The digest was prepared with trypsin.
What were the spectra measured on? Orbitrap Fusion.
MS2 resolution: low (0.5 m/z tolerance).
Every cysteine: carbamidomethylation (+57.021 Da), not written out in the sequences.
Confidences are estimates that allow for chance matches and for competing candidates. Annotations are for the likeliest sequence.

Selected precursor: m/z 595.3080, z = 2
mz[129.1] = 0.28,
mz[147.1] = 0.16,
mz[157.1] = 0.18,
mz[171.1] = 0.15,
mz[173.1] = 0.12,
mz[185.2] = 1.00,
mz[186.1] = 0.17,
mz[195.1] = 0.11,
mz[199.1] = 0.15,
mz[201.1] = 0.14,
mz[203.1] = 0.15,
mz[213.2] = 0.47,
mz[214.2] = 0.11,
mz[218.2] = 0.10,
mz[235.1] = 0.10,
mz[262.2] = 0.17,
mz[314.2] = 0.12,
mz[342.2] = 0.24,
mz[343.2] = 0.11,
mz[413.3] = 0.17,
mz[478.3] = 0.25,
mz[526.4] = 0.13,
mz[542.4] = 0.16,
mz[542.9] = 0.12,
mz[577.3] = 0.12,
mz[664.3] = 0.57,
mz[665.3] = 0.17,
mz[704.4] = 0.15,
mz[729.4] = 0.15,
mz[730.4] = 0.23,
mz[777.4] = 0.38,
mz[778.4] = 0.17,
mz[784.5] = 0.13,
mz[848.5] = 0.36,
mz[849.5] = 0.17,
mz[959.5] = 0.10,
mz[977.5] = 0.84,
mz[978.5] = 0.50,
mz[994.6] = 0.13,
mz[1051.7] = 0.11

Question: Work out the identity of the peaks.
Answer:
185.2 a2+
977.5 y9+
664.3 y6+
978.5 y9+ 13C
213.2 b2+
777.4 y7+
848.5 y8+
478.3 y4+
342.2 b3+
157.1 y1-H2O+
262.2 y2+
849.5 y8+ 13C
665.3 y6+ 13C
413.3 b4+
778.4 y7+ 13C
526.4 b5+
314.2 a3+
195.1 b2-H2O+
959.5 y9-H2O+

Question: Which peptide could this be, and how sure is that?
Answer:
1. VIEALADSESR, 99%

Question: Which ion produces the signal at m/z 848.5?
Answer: m/z: 848.5 | Ion: y8+ | Description: the last 8 residues (ALADSESR), charge 1+